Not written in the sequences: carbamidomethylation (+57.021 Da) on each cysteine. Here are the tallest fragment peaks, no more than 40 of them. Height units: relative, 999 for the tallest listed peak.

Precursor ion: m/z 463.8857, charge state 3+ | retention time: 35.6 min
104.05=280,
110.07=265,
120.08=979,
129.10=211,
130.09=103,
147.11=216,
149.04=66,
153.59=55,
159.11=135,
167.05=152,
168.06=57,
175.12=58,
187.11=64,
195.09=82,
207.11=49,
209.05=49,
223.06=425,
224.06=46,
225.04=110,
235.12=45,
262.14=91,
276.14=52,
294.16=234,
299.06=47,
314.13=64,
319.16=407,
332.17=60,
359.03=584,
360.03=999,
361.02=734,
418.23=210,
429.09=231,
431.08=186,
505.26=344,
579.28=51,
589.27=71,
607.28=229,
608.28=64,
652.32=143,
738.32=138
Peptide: VGHPSEMFSVGDK, confident, 99%
Formula: C60H92N16O20S
Precursor error: -3.0 ppm
Share of listed intensity explained: 53%
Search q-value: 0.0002
Protein match: Small ribosomal subunit protein bS1 (rpsA, A0A0K2G782)
Protein positions: 236-248
Neutral mass: 1388.635 Da
Fragment assignments: 147.11: y1, 262.14: y2, 319.16: y3, 418.23: y4, 505.26: y5, 652.32: y6, 294.16: b3, 607.28: b6, 738.32: b7, 130.09: y1-NH3, 608.28: y11-H2O++, 276.14: b3-H2O, 589.27: b6-H2O, 129.10: a2, 579.28: a6, 159.11: int SV-CO, 187.11: int SV, 195.09: int GH, 235.12: int HP, 314.13: int PSE, 104.05: imm. M, 110.07: imm. H, 120.08: imm. F

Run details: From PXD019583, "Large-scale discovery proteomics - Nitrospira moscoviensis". Derived from Nitrospira moscoviensis. Recorded for this sample: run type: fraction series; strain: M-1; genome: NZ_CP011801.1; material: cells; medium: NOB mineral salts medium with nitrite; setting: membrane bioreactor, steady state; extract: soluble protein fraction, high pH reversed-phase fractionated; fraction: high pH fraction 5. Cleavage enzyme: trypsin. Data were collected on Q Exactive.